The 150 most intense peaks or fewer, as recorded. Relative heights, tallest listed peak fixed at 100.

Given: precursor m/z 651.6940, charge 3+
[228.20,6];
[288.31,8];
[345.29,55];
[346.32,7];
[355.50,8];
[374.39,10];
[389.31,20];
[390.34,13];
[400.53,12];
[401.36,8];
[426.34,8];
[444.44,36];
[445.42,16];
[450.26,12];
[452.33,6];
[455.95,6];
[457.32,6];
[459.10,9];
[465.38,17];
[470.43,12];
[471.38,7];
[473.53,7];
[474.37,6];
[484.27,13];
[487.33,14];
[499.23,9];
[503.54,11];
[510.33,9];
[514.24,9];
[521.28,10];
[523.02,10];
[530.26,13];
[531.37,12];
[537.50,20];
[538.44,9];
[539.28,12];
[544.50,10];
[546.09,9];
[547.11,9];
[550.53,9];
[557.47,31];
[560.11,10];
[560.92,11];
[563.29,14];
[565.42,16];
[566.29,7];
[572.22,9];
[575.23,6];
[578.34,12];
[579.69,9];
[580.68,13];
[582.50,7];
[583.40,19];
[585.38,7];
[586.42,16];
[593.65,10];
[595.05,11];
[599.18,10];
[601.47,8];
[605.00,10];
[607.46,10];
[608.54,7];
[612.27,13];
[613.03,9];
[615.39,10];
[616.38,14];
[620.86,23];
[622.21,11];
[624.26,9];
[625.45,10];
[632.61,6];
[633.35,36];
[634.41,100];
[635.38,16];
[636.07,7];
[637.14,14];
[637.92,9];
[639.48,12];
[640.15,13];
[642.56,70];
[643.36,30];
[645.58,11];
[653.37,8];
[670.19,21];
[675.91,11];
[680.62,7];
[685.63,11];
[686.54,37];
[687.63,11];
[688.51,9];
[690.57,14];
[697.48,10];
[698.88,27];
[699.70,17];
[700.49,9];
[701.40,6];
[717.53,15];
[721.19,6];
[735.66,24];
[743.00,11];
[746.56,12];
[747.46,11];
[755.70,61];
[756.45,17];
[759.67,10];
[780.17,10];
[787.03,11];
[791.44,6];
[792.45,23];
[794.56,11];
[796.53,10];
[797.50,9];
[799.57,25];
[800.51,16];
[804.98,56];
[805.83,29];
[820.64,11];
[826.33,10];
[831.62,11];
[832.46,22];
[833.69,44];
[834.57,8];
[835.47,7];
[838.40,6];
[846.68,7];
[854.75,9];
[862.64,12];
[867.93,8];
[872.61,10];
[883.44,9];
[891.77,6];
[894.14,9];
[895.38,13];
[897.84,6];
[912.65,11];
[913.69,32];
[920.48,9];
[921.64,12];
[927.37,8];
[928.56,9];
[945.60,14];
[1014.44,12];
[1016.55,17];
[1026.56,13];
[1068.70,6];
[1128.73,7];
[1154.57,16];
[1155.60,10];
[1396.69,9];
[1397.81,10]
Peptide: IEAGIVNVNDEIEIVGIR - secure, 99%
Theoretical neutral mass: 1952.0579 Da
Bond coverage: 13 of 17
Precursor neutral mass: 1952.060 Da
Stretches of unproven order: E2-A3, G4-I5, N9-D10, I17-R18
Fragment matches: y2 (288.31), y3 (345.29), y4-H2O (426.34), y4 (444.44), b5 (484.27), y5 (557.47), b6-H2O (565.42), b6-H2O isotope (566.29), b6 (583.40), b12²⁺ (634.41), y6 (686.54), y6 isotope (687.63), b7 (697.48), b13²⁺ (698.88), y13²⁺ (735.66), b14²⁺ (755.70), b8 (796.53), y7 (799.57), y7 isotope (800.51), b15²⁺ (804.98), y15²⁺ (820.64), b16²⁺ (833.69), y17²⁺ (920.48), y8 (928.56), b11 (1154.57), b11 isotope (1155.60), b13 (1396.69), b13 isotope (1397.81)

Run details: The study covers Bathymodiolus thermophilus and Bathymodiolus azoricus. Experimental condition: material: gill tissue. The protein sample was treated with trypsin for digestion. Fragments were measured at unit resolution, so match them within 0.5 m/z.